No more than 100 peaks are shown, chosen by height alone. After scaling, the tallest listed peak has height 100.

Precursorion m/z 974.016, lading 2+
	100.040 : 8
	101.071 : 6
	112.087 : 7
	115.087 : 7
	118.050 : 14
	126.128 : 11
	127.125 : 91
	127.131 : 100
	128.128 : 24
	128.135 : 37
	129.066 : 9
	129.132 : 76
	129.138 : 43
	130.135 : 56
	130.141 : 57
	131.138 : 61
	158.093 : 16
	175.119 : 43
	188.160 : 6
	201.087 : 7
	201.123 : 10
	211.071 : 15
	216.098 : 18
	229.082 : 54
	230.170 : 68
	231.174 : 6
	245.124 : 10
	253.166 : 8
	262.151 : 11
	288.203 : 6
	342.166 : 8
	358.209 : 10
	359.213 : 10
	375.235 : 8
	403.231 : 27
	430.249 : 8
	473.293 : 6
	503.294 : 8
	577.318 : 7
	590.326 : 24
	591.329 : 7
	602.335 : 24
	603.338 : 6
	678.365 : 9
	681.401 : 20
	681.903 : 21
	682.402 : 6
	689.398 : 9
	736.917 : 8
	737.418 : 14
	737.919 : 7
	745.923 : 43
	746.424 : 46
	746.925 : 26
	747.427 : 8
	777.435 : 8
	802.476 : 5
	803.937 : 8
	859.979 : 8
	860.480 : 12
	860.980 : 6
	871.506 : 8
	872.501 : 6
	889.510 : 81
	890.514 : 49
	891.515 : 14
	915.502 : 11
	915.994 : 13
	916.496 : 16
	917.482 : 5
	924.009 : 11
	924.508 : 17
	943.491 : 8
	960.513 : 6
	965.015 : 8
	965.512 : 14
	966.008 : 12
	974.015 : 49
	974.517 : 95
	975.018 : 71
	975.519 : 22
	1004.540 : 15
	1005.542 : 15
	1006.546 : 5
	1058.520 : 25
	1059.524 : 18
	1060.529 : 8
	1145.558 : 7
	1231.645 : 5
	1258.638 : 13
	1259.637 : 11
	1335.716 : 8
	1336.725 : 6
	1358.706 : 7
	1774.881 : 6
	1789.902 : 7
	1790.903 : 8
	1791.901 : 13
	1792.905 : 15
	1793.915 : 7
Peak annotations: 175.119 [y1 +R]; 262.151 [y2 +S]; 375.235 [y3 +L]; 503.294 [y4 +Q]; 590.326 [y5 +S]; 689.398 [y6 +V]; 802.476 [y7 +L]; 889.510 [y8 +S]; 1004.540 [y9 +D]; 943.491 [b5]; 1058.520 [b6 +D]; 1145.558 [b7 +S]; 1258.638 [b8 +L]; 158.093 [y1-NH3]; 245.124 [y2-NH3]; 358.209 [y3-NH3]; 871.506 [y8-H2O]; 915.502 [a5]; 965.015 [precursor-H2O^2+]; 965.512 [precursor-NH3^2+]; 974.015 [precursor^2+]; 101.071 [imm Q]; 112.087 [imm R-NH3]; 230.170 [intact tag]; 126.128 [tag reporter]; 127.125 [tag reporter]; 127.131 [tag reporter]; 128.128 [tag reporter]; 128.135 [tag reporter]; 129.132 [tag reporter]; 129.138 [tag reporter]; 130.135 [tag reporter]; 130.141 [tag reporter]; 131.138 [tag reporter]; 231.174 [intact tag iso1]; 591.329 [y5 iso1]; 890.514 [y8 iso1]; 891.515 [y8 iso2]; 966.008 [precursor-NH3^2+ iso1]; 974.517 [precursor^2+ iso1]; 975.018 [precursor^2+ iso2]; 975.519 [precursor^2+ iso3]; 1005.542 [y9 iso1]; 1006.546 [y9 iso2]; 1059.524 [b6 iso1]; 1060.529 [b6 iso2]; 1259.637 [b8 iso1]
Candidates, best first:
1. (tmt)-QLDEK(succ)DSLVSQLSR - 0.90
Modifications: a TMT 6/10/11-plex tag on the N-terminus and succinylation on K5
Molecular formula: C79[13C]4H140N21[15N]O31
Calculated monoisotopic mass: 1946.0159 Da
Matched intensity: 67%
Backbone bonds with an ion: 9 of 13
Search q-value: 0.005
Protein: Myosin-1 (Myh1, Q5SX40)
Residues the ladder does not order: Q1-K5

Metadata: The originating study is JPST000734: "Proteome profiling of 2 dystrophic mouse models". organism=Mus musculus. Digestion enzyme: trypsin. MS instrument: Q Exactive | fragmentation: HCD.